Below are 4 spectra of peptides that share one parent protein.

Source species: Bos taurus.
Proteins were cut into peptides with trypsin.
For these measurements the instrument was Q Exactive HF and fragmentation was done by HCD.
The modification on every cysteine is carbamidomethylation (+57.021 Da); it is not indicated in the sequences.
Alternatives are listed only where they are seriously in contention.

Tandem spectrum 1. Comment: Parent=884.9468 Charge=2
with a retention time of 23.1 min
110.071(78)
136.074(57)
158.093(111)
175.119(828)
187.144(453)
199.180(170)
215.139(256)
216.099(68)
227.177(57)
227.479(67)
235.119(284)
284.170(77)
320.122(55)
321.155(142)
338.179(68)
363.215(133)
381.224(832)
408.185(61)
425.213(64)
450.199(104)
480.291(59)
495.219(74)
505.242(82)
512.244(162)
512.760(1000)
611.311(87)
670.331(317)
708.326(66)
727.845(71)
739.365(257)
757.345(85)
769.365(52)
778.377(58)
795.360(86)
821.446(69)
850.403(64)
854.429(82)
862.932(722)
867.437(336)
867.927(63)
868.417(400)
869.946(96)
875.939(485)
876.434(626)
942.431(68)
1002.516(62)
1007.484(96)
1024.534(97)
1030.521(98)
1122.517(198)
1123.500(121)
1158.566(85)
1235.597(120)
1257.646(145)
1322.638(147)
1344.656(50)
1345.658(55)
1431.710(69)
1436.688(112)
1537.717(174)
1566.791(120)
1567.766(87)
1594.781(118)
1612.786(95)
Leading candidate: TLTNSLDREQVSSYR, probability 0.99
Ion assignments:
110.071(78) (none)
136.074(57) (immonium Y)
158.093(111) (y1-NH3)
175.119(828) (y1)
187.144(453) (a2)
199.180(170) (none)
215.139(256) (b2)
216.099(68) (internal TN)
227.177(57) (none)
227.479(67) (none)
235.119(284) (none)
284.170(77) (none)
320.122(55) (none)
321.155(142) (y2-NH3)
338.179(68) (y2)
363.215(133) (none)
381.224(832) (none)
408.185(61) (y3-NH3)
425.213(64) (y3)
450.199(104) (none)
480.291(59) (none)
495.219(74) (y4-NH3)
505.242(82) (none)
512.244(162) (y4)
512.760(1000) (y8++)
611.311(87) (y5)
670.331(317) (y11++)
708.326(66) (none)
727.845(71) (none)
739.365(257) (y6)
757.345(85) (none)
769.365(52) (y13-NH3++)
778.377(58) (none)
795.360(86) (none)
821.446(69) (none)
850.403(64) (y7-H2O)
854.429(82) (none)
862.932(722) (none)
867.437(336) (none)
867.927(63) (none)
868.417(400) (y7)
869.946(96) (none)
875.939(485) (precursor-H2O++)
876.434(626) (precursor-NH3++)
942.431(68) (none)
1002.516(62) (a9)
1007.484(96) (y8-NH3)
1024.534(97) (y8)
1030.521(98) (b9)
1122.517(198) (y9-NH3)
1123.500(121) (none)
1158.566(85) (b10)
1235.597(120) (y10-NH3)
1257.646(145) (b11)
1322.638(147) (y11-NH3)
1344.656(50) (b12)
1345.658(55) (b12 isotope)
1431.710(69) (b13)
1436.688(112) (y12-NH3)
1537.717(174) (y13-NH3)
1566.791(120) (none)
1567.766(87) (none)
1594.781(118) (b14)
1612.786(95) (none)

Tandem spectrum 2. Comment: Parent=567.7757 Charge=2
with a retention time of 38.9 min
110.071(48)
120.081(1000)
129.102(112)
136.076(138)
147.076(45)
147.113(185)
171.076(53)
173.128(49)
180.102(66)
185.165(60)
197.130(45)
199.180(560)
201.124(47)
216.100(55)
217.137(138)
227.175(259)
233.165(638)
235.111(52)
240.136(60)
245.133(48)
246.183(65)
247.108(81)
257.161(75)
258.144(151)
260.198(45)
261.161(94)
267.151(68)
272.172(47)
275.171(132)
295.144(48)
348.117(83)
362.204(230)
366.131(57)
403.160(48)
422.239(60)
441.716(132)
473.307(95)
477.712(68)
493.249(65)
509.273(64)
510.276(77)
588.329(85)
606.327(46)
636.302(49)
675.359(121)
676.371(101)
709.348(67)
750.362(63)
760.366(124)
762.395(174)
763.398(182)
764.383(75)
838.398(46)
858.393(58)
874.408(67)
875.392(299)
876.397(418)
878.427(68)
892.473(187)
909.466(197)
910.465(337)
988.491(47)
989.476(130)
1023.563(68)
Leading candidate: FLDSYFSQK, probability 0.99
Ion assignments:
110.071(48) (none)
120.081(1000) (immonium F)
129.102(112) (y1-H2O)
136.076(138) (immonium Y)
147.076(45) (none)
147.113(185) (y1)
171.076(53) (none)
173.128(49) (none)
180.102(66) (none)
185.165(60) (none)
197.130(45) (none)
199.180(560) (none)
201.124(47) (none)
216.100(55) (none)
217.137(138) (none)
227.175(259) (none)
233.165(638) (a2)
235.111(52) (none)
240.136(60) (none)
245.133(48) (none)
246.183(65) (none)
247.108(81) (none)
257.161(75) (y2-H2O)
258.144(151) (y2-NH3)
260.198(45) (none)
261.161(94) (b2)
267.151(68) (none)
272.172(47) (none)
275.171(132) (y2)
295.144(48) (none)
348.117(83) (internal DSY-H2O)
362.204(230) (y3)
366.131(57) (internal DSY)
403.160(48) (none)
422.239(60) (none)
441.716(132) (none)
473.307(95) (none)
477.712(68) (none)
493.249(65) (none)
509.273(64) (y4)
510.276(77) (none)
588.329(85) (none)
606.327(46) (none)
636.302(49) (none)
675.359(121) (none)
676.371(101) (none)
709.348(67) (none)
750.362(63) (none)
760.366(124) (none)
762.395(174) (none)
763.398(182) (none)
764.383(75) (none)
838.398(46) (none)
858.393(58) (none)
874.408(67) (none)
875.392(299) (none)
876.397(418) (none)
878.427(68) (none)
892.473(187) (none)
909.466(197) (none)
910.465(337) (none)
988.491(47) (none)
989.476(130) (none)
1023.563(68) (none)

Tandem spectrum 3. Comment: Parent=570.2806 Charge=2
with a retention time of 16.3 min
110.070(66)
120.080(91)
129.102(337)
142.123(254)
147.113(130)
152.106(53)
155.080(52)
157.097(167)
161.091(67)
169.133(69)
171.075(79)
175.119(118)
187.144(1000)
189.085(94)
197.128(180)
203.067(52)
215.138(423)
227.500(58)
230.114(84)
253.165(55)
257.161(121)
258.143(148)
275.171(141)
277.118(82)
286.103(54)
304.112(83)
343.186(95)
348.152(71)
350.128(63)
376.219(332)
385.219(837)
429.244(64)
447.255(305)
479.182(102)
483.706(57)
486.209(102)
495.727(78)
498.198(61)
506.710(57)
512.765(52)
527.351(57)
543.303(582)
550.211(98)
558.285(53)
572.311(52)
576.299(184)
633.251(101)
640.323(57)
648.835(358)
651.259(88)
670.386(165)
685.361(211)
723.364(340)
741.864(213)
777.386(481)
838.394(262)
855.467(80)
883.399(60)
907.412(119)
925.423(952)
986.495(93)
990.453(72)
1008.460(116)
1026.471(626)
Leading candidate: ITSDFEATQK, probability 0.99
Ion assignments:
110.070(66) (none)
120.080(91) (immonium F)
129.102(337) (y1-H2O)
142.123(254) (none)
147.113(130) (y1)
152.106(53) (none)
155.080(52) (none)
157.097(167) (none)
161.091(67) (internal TS-CO)
169.133(69) (none)
171.075(79) (internal TS-H2O)
175.119(118) (none)
187.144(1000) (a2)
189.085(94) (internal TS)
197.128(180) (b2-H2O)
203.067(52) (internal SD)
215.138(423) (b2)
227.500(58) (none)
230.114(84) (internal TQ)
253.165(55) (none)
257.161(121) (y2-H2O)
258.143(148) (y2-NH3)
275.171(141) (y2)
277.118(82) (internal FE)
286.103(54) (internal TSD-H2O)
304.112(83) (internal TSD)
343.186(95) (none)
348.152(71) (internal FEA)
350.128(63) (none)
376.219(332) (y3)
385.219(837) (none)
429.244(64) (y4-H2O)
447.255(305) (y4)
479.182(102) (none)
483.706(57) (none)
486.209(102) (none)
495.727(78) (none)
498.198(61) (none)
506.710(57) (none)
512.765(52) (none)
527.351(57) (none)
543.303(582) (none)
550.211(98) (none)
558.285(53) (y5-H2O)
572.311(52) (none)
576.299(184) (y5)
633.251(101) (none)
640.323(57) (none)
648.835(358) (none)
651.259(88) (none)
670.386(165) (none)
685.361(211) (none)
723.364(340) (y6)
741.864(213) (none)
777.386(481) (none)
838.394(262) (y7)
855.467(80) (none)
883.399(60) (none)
907.412(119) (y8-H2O)
925.423(952) (y8)
986.495(93) (none)
990.453(72) (none)
1008.460(116) (y9-H2O)
1026.471(626) (y9)

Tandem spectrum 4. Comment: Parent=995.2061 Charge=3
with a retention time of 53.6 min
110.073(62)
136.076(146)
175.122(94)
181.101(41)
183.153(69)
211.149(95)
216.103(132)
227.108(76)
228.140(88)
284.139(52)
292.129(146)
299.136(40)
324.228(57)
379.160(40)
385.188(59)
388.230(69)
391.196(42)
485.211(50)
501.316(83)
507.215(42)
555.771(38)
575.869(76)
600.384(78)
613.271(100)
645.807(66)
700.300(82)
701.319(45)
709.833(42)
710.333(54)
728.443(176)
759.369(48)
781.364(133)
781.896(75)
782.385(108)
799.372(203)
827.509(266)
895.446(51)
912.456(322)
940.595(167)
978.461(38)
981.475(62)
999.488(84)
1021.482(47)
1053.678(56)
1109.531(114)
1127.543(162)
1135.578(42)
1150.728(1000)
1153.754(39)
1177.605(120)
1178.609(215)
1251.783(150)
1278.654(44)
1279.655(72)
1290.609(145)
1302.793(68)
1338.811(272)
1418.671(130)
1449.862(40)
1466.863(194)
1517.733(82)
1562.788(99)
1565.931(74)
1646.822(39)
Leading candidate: AEFHQSVISQYQVQSTPLIVQVINVR, probability 0.99
Ion assignments:
110.073(62) (immonium H)
136.076(146) (immonium Y)
175.122(94) (y1)
181.101(41) (none)
183.153(69) (none)
211.149(95) (none)
216.103(132) (none)
227.108(76) (none)
228.140(88) (none)
284.139(52) (none)
292.129(146) (internal QY)
299.136(40) (none)
324.228(57) (internal PLI)
379.160(40) (internal SQY)
385.188(59) (none)
388.230(69) (y3)
391.196(42) (internal YQV)
485.211(50) (b4)
501.316(83) (y4)
507.215(42) (none)
555.771(38) (b10-NH3++)
575.869(76) (y10++)
600.384(78) (y5)
613.271(100) (b5)
645.807(66) (b11++)
700.300(82) (b6)
701.319(45) (b12-NH3++)
709.833(42) (b12++)
710.333(54) (b12++ isotope)
728.443(176) (y6)
759.369(48) (b13++)
781.364(133) (b7-H2O)
781.896(75) (none)
782.385(108) (none)
799.372(203) (b7)
827.509(266) (y7)
895.446(51) (none)
912.456(322) (b8)
940.595(167) (y8)
978.461(38) (none)
981.475(62) (b9-H2O)
999.488(84) (b9)
1021.482(47) (none)
1053.678(56) (y9)
1109.531(114) (b10-H2O)
1127.543(162) (b10)
1135.578(42) (none)
1150.728(1000) (y10)
1153.754(39) (none)
1177.605(120) (none)
1178.609(215) (none)
1251.783(150) (y11)
1278.654(44) (none)
1279.655(72) (none)
1290.609(145) (b11)
1302.793(68) (none)
1338.811(272) (y12)
1418.671(130) (b12)
1449.862(40) (none)
1466.863(194) (y13)
1517.733(82) (b13)
1562.788(99) (none)
1565.931(74) (y14)
1646.822(39) (none)

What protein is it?
Desmoglein 3 (DSG3, E1BM91).

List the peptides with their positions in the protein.
ITSDFEATQK (72-81), TLTNSLDREQVSSYR (219-233), AEFHQSVISQYQVQSTPLIVQVINVR (352-377), FLDSYFSQK (775-783).

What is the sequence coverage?
Residues covered: 60; residues in the protein: 988; coverage: 6%.